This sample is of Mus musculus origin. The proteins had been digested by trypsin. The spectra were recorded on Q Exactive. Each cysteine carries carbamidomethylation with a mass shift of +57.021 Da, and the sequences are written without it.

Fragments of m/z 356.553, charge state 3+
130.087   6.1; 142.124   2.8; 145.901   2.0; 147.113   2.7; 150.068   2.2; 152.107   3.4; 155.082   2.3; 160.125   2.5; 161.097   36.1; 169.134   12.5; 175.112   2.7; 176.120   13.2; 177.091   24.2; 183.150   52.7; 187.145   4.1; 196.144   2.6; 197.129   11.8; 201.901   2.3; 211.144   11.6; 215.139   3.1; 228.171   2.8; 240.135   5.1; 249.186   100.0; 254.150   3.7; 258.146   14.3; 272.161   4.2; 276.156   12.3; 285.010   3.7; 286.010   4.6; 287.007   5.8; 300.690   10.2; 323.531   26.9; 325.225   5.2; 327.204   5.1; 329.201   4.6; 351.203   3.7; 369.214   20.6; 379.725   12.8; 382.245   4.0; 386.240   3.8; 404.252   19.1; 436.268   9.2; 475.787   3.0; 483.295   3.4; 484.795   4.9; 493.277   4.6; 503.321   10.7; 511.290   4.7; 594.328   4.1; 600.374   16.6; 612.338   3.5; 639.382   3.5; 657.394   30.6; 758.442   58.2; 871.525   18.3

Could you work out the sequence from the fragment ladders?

The precursor at m/z 356.553 with charge 3+ has a neutral mass of 1066.637 Da.

y series (read from the C-terminus; start 19.018, water plus a proton):
y1 147.113: +128.095 = K
y2 276.156: +129.043 = E
y3 404.252: +128.096 = K
y4 503.321: +99.069 = V
y5 600.374: +97.053 = P
y6 657.394: +57.020 = G
y7 758.442: +101.048 = T
y8 871.525: +113.083 = L/I
Subtracting the last y ion from MH+: 196.12 = perhaps P + V (order unknown)

Partial sequence: [196.12 Da]LTGPVKEK. L is written for L/I.

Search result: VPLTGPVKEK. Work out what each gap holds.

The gap of 196.12 is VP, calculated 196.121.
Total: 1066.639 Da calculated, 1066.637 Da from the precursor.

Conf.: 99%
Peak labels: 130.087 is y1-NH3; 147.113 is y1; 155.082 is GP internal; 169.134 is a2; 183.150 is PL-CO internal; 187.145 is LT-CO internal; 197.129 is b2; 211.144 is PL internal; 215.139 is LT internal; 228.171 is VK internal; 254.150 is GPV internal; 258.146 is y2-H2O; 272.161 is LTG internal; 276.156 is y2; 300.690 is y5++; 323.531 is y9+++; 325.225 is PVK internal; 329.201 is y6++; 369.214 is PLTG internal; 379.725 is y7++; 382.245 is GPVK internal; 386.240 is y3-H2O; 404.252 is y3; 436.268 is y8++; 475.787 is y9-H2O++; 484.795 is y9++; 503.321 is y4; 600.374 is y5; 639.382 is y6-H2O; 657.394 is y6; 758.442 is y7; 871.525 is y8